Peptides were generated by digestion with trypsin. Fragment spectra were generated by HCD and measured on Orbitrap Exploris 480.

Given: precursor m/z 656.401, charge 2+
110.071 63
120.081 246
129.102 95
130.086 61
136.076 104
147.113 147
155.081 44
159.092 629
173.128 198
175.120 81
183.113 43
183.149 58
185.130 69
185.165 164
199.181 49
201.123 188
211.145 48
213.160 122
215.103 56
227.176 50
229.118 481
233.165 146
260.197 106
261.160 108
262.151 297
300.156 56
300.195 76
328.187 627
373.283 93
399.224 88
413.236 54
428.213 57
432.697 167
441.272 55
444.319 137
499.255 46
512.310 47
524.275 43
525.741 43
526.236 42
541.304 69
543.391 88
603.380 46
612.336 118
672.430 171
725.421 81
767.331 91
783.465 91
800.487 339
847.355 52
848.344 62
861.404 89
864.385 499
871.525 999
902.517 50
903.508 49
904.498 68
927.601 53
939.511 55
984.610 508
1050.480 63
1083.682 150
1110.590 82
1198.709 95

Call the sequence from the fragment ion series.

Converting the precursor at m/z 656.401 (2+) to neutral mass gives 1310.787 Da.

y series read C-terminus first; origin at water plus a proton (19.018):
y1 147.113: +128.095 = K
y2 260.197: +113.084 = L/I
y3 373.283: +113.086 = L/I
y4 444.319: +71.036 = A
y5 543.391: +99.072 = V
y6 672.430: +129.039 = E
y7 800.487: +128.057 = Q
y8 871.525: +71.038 = A
y9 984.610: +113.085 = L/I
y10 1083.682: +99.072 = V
y11 1198.709: +115.027 = D
Interval from the last y ion to the full peptide (MH+): 113.09 = L/I

For the b series, read from the N-terminus and start from a proton (1.007):
b2 229.118: +228.111 = a gap consistent with D + L/I, or E + V, or M + P
b3 328.187: +99.069 = V
b4 441.272: +113.085 = L/I
b5 512.310: +71.038 = A
b? 939.511: +427.201 = a gap (residues unknown)
MH+ minus water minus the last b ion: 354.27 = a gap (residues unknown)

We match the spectrum to LDVLAQEVALLK, calculated mass 1310.781 Da. The steps do not tell L from I, so the letters chosen there are not shown by the ladders.

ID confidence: firm
Fragment matches: 871.525 = y8; 328.187 = b3; 984.610 = y9; 229.118 = b2; 800.487 = y7; 201.123 = a2; 672.430 = y6; 185.165 = internal-VL-CO; 1083.682 = y10; 147.113 = y1; 444.319 = y4; 213.160 = internal-VL; 260.197 = y2; 129.102 = y1-H2O; 1198.709 = y11; 373.283 = y3; 783.465 = y7-NH3; 399.224 = internal-DVLA; 543.391 = y5; 300.195 = a3; 185.130 = internal-LA; 130.086 = y1-NH3; 428.213 = internal-AQEV; 215.103 = internal-DV; 300.156 = internal-EVA; 441.272 = b4; 939.511 = b9; 227.176 = internal-LL; 199.181 = internal-LL-CO; 512.310 = b5
Likely interfering peptide: NDGVLLLQALTR (2+, m/z 656.89): 175.120 = y1; 499.255 = b5; 612.336 = b6; 725.421 = b7; 927.601 = y8